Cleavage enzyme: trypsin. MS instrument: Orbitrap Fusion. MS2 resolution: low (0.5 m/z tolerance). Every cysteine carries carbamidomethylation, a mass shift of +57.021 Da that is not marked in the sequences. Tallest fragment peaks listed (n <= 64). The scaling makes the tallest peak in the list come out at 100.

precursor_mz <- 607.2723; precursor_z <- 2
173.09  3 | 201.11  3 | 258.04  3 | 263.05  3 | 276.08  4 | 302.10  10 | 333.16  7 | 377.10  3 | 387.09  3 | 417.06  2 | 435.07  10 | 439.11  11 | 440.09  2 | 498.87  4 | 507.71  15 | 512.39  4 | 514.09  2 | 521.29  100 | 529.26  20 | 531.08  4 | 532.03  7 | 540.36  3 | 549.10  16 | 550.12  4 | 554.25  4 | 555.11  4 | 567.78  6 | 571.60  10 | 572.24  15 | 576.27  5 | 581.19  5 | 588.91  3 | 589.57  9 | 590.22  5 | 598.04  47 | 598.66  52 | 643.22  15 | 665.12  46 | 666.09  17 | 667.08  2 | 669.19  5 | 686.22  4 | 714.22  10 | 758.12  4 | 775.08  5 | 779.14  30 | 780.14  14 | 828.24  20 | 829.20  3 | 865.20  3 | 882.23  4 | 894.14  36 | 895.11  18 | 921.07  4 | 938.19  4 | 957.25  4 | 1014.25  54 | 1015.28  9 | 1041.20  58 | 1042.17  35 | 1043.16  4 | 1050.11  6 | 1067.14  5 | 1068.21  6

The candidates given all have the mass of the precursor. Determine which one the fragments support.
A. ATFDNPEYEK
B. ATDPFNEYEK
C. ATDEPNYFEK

A, i.e. ATFDNPEYEK.

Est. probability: 0.99
Peak annotations: b2+ = 173.09; y2-H2O+ = 258.04; y2+ = 276.08; b3-H2O+ = 302.10; y5++ = 333.16; b4-H2O+ = 417.06; b4+ = 435.07; y3+ = 439.11; y3+ M+1 = 440.09; y8++ = 521.29; b5-H2O+ = 531.08; b5-NH3+ = 532.03; b5+ = 549.10; y9++ = 571.60; p-H2O++ = 598.04; y5+ = 665.12; y5+ M+1 = 666.09; b7-NH3+ = 758.12; b7+ = 775.08; y6+ = 779.14; y6+ M+1 = 780.14; y7+ = 894.14; y7+ M+1 = 895.11; b8-NH3+ = 921.07; b8+ = 938.19; y8+ = 1041.20; y8+ M+1 = 1042.17; b9-NH3+ = 1050.11; b9+ = 1067.14